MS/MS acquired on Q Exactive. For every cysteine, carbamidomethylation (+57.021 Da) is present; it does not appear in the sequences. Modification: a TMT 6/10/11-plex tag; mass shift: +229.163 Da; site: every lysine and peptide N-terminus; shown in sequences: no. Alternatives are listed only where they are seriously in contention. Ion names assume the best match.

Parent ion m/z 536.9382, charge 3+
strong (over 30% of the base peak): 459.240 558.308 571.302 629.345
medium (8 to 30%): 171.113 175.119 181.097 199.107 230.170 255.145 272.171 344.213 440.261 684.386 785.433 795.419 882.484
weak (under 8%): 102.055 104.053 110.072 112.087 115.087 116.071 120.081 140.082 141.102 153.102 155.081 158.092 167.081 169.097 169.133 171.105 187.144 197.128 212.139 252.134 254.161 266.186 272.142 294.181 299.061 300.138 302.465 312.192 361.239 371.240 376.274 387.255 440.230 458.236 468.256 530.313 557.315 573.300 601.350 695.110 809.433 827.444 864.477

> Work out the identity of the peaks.
y1: 175.119
y2: 272.171
y3: 371.240
b1: 344.213
b2: 459.240
b3: 558.308
b4: 629.345
b6: 827.444
y1-NH3: 158.092
y2-H2O: 254.161
y2-NH3: 255.145
y4-H3PO4: 440.261
y5-H3PO4: 571.302
y6-H3PO4: 684.386
y7-H3PO4: 785.433
y8-H3PO4: 882.484
b6-H2O: 809.433
a3: 530.313
a4: 601.350
internal-AP-CO: 141.102
internal-AP: 169.097
internal-VP-CO: 169.133
internal-VA: 171.113
internal-PT-H2O: 181.097
internal-VP: 197.128
internal-PT: 199.107
internal-PTL-H2O: 294.181
internal-PTL: 312.192
imm. M: 104.053
imm. R-NH3: 112.087
cleaved tag: 230.170

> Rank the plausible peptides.
NDVAPTLMS[+79.9663]VPR
Probability: 0.99

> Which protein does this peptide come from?
Cadherin-1 (CDH1, P12830), residues 785 to 796.

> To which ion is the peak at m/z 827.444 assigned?
The annotation at m/z 827.444 is b6, which stands for the first 6 residues (NDVAPT), charge 1+.

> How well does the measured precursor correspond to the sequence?
That is an error of -1.1 ppm, since the calculated m/z is 536.9388.